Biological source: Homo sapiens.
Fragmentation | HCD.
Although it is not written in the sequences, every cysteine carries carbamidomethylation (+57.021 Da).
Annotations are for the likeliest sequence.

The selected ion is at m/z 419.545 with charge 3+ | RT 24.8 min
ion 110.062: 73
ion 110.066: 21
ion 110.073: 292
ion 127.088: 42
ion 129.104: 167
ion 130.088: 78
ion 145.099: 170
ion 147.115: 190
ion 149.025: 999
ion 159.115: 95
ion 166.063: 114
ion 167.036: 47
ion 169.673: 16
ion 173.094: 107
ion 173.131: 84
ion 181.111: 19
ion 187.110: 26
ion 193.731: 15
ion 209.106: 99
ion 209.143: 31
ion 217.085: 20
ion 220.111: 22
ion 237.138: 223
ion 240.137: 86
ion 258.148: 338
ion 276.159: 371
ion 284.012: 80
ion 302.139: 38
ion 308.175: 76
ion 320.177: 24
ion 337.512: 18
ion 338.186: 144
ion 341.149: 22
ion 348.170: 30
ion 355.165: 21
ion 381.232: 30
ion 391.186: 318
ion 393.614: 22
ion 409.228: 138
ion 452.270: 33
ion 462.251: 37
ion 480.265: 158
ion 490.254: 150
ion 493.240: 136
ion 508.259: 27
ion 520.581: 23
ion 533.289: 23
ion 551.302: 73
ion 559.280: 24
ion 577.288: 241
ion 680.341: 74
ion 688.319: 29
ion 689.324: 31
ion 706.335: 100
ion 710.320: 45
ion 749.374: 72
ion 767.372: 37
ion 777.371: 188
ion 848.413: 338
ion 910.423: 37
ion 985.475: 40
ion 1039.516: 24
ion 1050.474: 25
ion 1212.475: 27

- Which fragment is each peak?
  * 110.073 = imm. H
* 129.104 = y1-H2O
* 130.088 = y1-NH3
* 145.099 = a2
* 147.115 = y1
* 159.115 = int SV-CO
* 173.094 = b2
* 181.111 = int HA-CO
* 187.110 = int SV
* 209.106 = int HA
* 209.143 = int VH-CO
* 217.085 = int ES
* 237.138 = int VH
* 258.148 = y2-H2O
* 276.159 = y2
* 302.139 = int SVD
* 308.175 = int VHA
* 320.177 = int TVH-H2O
* 338.186 = int TVH
* 381.232 = a4
* 391.186 = y3
* 409.228 = b4
* 452.270 = a5
* 462.251 = b5-H2O
* 480.265 = b5
* 490.254 = y4
* 493.240 = y9++
* 533.289 = b6-H2O
* 551.302 = b6
* 559.280 = y5-H2O
* 577.288 = y5
* 680.341 = b7
* 688.319 = y6-H2O
* 706.335 = y6
* 749.374 = b8-H2O
* 767.372 = b8
* 777.371 = y7
* 848.413 = y8
* 985.475 = y9

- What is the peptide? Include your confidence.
  ATVHAAESVDEK
Assignment confidence: 99%

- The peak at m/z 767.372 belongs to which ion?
  m/z 767.372 is identified as b8, representing the first 8 residues (ATVHAAES), charge 1+.

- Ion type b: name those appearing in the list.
  b2, b4, b5, b6, b7 and b8.

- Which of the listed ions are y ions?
  y1, y2, y3, y4, y5, y6, y7, y8 and y9.

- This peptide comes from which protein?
  Large ribosomal subunit protein mL65 (MRPS30, Q9NP92), residues 68 to 79.